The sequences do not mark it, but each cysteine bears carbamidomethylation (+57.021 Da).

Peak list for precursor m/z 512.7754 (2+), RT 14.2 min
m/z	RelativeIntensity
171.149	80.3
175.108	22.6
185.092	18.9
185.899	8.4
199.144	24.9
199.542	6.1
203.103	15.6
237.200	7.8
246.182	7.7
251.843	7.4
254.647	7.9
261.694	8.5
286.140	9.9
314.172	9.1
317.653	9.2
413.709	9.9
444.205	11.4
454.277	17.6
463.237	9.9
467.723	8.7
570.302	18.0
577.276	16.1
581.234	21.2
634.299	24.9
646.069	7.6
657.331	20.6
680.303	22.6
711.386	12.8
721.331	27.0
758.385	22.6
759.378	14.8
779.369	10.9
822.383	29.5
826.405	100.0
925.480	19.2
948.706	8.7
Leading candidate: VVDQEHAVK
How sure: firm, 99%
Mods: none; Mass error: +1.3 ppm; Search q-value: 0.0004; Taxon: Aquifex aeolicus; Observed mass: 1023.536 Da
Peaks accounted for:
y2 246.182
y4 454.277
y6 711.386
y7 826.405
y7^2 413.709
y8 925.480
y8^2 463.237
b2 199.144
b3 314.172
b7 779.369
a2 171.149

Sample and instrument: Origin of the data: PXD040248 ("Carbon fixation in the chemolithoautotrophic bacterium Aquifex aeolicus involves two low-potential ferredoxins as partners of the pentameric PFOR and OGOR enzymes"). The sample derives from Aquifex aeolicus. Conditions of this sample: strain: VF5; material: cells; medium: SME mineral medium with thiosulfate under H2/CO2; time: late exponential phase; extract: total protein extract (5% SDS), S-Trap digestion. Protease for the digest: trypsin. Tandem mass spectra were obtained on Q Exactive by means of HCD fragmentation.